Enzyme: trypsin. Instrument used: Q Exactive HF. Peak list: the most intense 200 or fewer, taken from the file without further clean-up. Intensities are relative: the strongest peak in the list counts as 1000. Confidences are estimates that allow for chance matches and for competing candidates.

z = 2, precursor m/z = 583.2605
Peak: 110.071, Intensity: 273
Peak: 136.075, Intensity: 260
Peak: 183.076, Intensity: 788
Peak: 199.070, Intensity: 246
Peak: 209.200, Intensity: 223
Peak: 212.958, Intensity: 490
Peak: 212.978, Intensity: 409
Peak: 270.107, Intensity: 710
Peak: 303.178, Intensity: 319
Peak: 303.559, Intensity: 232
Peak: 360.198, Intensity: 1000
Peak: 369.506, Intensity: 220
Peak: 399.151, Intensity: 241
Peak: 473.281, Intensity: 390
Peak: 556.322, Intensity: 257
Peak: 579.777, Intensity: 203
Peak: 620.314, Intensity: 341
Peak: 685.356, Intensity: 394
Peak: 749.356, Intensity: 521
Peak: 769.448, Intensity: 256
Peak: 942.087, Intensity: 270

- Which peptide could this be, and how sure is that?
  {"(ac)-SASEEM(ox)LGGAR": 0.99}

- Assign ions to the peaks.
  303.178: y3 | 360.198: y4 | 473.281: y5 | 620.314: y6 | 749.356: y7 | 556.322: y6-CH4SO | 685.356: y7-CH4SO | 183.076: b2-H2O | 270.107: b3-H2O | 399.151: b4-H2O

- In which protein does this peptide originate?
  dCTP pyrophosphatase 1 (DCTPP1, Q32KY6), residues 2 to 12.

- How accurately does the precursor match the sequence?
  The calculated m/z equals 583.2613; accordingly, the error equals -1.4 ppm.

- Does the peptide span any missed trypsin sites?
  The peptide contains none.